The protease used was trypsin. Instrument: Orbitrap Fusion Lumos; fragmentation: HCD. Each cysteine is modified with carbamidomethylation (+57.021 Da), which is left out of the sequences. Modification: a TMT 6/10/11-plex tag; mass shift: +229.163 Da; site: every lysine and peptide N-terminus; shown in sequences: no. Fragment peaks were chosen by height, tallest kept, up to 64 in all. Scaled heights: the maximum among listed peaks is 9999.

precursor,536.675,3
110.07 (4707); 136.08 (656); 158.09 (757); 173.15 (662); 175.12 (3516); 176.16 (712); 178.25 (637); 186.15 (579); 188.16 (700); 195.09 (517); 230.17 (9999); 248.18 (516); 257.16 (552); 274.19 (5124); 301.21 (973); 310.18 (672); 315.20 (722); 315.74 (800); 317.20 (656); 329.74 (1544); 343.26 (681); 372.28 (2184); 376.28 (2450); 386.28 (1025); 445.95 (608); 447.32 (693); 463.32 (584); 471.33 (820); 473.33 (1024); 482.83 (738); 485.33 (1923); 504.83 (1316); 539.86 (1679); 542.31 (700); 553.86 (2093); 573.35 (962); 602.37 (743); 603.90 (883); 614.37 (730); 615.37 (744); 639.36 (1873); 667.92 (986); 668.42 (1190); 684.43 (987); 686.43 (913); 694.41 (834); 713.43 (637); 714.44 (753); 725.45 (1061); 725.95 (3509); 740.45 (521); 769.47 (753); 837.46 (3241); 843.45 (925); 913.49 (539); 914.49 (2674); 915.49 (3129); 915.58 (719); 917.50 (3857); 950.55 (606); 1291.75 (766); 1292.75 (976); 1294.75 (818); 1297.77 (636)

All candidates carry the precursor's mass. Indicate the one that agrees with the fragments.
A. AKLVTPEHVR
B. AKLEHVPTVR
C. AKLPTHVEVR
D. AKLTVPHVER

It is C, AKLPTHVEVR.

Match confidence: very strong, 99%
Peaks accounted for: 110.07 -> imm H, 158.09 -> y(1)-NH3, 175.12 -> y(1), 230.17 -> whole tag, 257.16 -> y(2)-NH3, 274.19 -> y(2), 301.21 -> b(1), 329.74 -> b(2) 2+, 386.28 -> b(3) 2+, 485.33 -> b(5) 2+, 553.86 -> b(6) 2+, 639.36 -> y(5), 667.92 -> b(8) 2+, 668.42 -> b(8) 2+ M+1, 837.46 -> y(7), 950.55 -> y(8)